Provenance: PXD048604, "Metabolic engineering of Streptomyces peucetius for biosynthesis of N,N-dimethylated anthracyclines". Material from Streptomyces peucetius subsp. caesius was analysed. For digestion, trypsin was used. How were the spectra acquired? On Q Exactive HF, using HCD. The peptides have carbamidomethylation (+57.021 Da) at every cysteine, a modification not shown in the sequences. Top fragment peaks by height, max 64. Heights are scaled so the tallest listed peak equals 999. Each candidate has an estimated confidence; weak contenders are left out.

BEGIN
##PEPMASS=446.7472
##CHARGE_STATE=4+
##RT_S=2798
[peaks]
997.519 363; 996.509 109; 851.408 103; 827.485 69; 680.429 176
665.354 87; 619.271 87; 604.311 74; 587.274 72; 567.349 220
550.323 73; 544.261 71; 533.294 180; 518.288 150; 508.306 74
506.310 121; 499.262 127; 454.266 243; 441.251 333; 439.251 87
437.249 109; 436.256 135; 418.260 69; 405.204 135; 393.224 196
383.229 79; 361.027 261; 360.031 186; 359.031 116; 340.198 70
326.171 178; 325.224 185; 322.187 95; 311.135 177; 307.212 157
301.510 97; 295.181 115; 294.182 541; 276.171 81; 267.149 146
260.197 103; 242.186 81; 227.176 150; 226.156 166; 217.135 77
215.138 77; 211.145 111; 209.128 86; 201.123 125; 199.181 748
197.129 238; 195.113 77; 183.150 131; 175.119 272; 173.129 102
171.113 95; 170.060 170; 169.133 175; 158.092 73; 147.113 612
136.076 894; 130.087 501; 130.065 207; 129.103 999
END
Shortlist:
* KPVEILKEENYFFK: very high, 99%
Theoretical neutral mass: 1782.9556 Da
Precursor mass error: +2.3 ppm
Explained intensity: 47%
Bonds covered: 9 of 13
Species: Streptomyces peucetius
Neutral mass: 1782.960 Da
Fragment ions: 147.113 y1; 294.182 y2; 441.251 y3; 604.311 y4; 226.156 b2; 325.224 b3; 454.266 b4; 567.349 b5; 680.429 b6; 129.103 y1-H2O; 130.087 y1-NH3; 276.171 y2-H2O; 544.261 y8-NH3^2; 209.128 b2-NH3; 307.212 b3-H2O; 436.256 b4-H2O; 550.323 b5-NH3; 326.171 PVE internal; 136.076 Y immonium